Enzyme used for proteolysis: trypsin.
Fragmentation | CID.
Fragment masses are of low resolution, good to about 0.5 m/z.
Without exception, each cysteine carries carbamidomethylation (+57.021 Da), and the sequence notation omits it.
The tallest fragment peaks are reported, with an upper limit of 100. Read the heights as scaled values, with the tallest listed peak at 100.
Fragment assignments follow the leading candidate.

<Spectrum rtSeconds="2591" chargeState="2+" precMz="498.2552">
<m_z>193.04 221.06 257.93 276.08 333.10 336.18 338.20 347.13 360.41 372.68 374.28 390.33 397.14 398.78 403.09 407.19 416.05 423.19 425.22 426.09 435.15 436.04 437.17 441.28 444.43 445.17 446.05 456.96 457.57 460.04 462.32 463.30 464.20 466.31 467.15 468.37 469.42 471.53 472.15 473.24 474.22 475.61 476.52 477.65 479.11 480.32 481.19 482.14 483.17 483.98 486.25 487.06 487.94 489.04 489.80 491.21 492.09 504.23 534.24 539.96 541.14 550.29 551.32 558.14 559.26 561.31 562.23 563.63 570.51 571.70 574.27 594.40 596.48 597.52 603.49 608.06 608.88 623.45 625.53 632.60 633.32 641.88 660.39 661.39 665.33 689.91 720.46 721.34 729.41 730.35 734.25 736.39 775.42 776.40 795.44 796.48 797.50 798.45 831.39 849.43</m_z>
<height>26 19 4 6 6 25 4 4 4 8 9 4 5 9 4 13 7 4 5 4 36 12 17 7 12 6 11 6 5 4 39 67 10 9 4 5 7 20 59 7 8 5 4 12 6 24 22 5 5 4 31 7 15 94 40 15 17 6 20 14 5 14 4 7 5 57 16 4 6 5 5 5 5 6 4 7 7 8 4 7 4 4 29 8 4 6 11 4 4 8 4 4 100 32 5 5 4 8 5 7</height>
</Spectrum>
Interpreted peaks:
| m/z | ion |
|---|---|
| 193.04 | a2+ |
| 221.06 | b2+ |
| 336.18 | b3+ |
| 347.13 | y3+ |
| 407.19 | a4+ |
| 435.15 | b4+ |
| 436.04 | b4+ isotope |
| 462.32 | y4+ |
| 489.04 | prec-H2O++ |
| 534.24 | b5+ |
| 561.31 | y5+ |
| 562.23 | y5+ isotope |
| 660.39 | y6+ |
| 661.39 | y6+ isotope |
| 736.39 | b7+ |
| 775.42 | y7+ |
| 776.40 | y7+ isotope |
| 831.39 | b8-H2O+ |
| 849.43 | b8+ |
Ranking:
* GYDVVDSIK, probability 99%
Modifications: none
Formula: C44H70N10O16
Calculated monoisotopic mass: 994.4971 Da
Explained intensity: 42%
Backbone bonds with an ion: 7 of 8
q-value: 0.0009
Precursor neutral mass: 994.496 Da
Residues the ladder does not order: G1-Y2